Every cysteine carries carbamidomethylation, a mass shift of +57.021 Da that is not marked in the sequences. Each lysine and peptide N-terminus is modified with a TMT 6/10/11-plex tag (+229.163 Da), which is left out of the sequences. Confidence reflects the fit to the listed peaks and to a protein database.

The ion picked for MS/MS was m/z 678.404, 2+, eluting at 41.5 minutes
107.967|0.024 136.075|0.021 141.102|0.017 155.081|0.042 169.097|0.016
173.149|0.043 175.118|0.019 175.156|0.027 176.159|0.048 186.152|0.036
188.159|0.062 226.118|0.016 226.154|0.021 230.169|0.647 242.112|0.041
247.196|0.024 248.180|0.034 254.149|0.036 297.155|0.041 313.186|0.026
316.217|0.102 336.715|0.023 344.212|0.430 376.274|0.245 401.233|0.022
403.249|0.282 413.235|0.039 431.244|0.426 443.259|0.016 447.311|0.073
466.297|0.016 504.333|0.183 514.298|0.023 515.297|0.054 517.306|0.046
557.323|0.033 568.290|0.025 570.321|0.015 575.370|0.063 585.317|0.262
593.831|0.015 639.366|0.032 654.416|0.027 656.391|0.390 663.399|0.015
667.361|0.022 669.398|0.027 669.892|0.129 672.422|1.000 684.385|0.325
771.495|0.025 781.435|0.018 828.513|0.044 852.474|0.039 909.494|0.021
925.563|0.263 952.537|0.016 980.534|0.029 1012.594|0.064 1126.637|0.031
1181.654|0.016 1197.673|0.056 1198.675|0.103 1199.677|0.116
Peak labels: int PA-CO 141.102; int PG 155.081; int PA 169.097; int PAG 226.118; whole tag 230.169; int SPG 242.112; int PGV 254.149; int PAGA 297.155; a1 316.217; y5 2+ 336.715; b1 344.212; y1 376.274; a2 403.249; b2-H2O 413.235; b2 431.244; y2 447.311; y3 504.333; a4 557.323; b4-NH3 568.290; y4 575.370; b4 585.317; a5 656.391; b5-NH3 667.361; parent-H2O 2+ 669.398; parent-NH3 2+ 669.892; y5 672.422; b5 684.385; y6 771.495; b6 781.435; y7 828.513; b7 852.474; b8 909.494; y8 925.563; a9 952.537; b9 980.534; y9 1012.594
First choice: NSPGVPAGAK
Reliability: very high
Chemical formula: C54[13C]8H104N14[15N]2O17
Monoisotopic mass: 1354.7974 Da
Share of listed intensity explained: 85%
Bonds covered: 9 of 9
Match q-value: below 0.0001
Species: Mus musculus
Order taken from the database: none

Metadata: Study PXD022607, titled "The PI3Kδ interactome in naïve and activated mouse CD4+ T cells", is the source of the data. The sample was prepared from Mus musculus. Recorded for this sample: material: CD4+ T cell blasts; extract: streptavidin affinity purification; mixed: p110δ-AviTag vs control pull-down, unstimulated vs TCR-stimulated. Proteins were proteolysed with trypsin. Acquired on Q Exactive Plus with HCD.